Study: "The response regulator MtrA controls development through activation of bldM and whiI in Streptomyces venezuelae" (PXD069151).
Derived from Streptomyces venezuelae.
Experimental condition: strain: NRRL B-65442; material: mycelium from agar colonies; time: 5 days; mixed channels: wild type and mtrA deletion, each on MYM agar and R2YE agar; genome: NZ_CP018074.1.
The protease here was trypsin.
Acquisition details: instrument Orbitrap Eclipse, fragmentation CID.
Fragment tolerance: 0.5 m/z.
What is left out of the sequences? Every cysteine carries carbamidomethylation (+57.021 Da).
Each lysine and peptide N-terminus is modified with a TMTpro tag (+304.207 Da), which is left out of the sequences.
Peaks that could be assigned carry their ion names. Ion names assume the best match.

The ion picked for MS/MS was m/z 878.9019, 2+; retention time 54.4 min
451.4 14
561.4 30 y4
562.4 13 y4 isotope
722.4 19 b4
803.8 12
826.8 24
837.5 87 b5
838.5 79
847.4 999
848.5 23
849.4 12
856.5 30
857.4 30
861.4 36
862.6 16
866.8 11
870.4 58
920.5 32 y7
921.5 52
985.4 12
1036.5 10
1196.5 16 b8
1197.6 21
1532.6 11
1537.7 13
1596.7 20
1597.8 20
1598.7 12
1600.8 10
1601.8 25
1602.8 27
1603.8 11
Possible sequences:
  CSAVDM(ox)PDEWAR [0.90]
Modifications: oxidation on M6
Precursor error: +0.7 ppm
Share of listed intensity explained: 11%
Cleavages seen: 3 of 11
Protein: Nuclear transport factor 2 family protein (DEJ46_08445, A0A5P2ALJ7)
Taxon: Streptomyces venezuelae
Order not shown by the fragments: C1-V4, M6-D8, E9-R12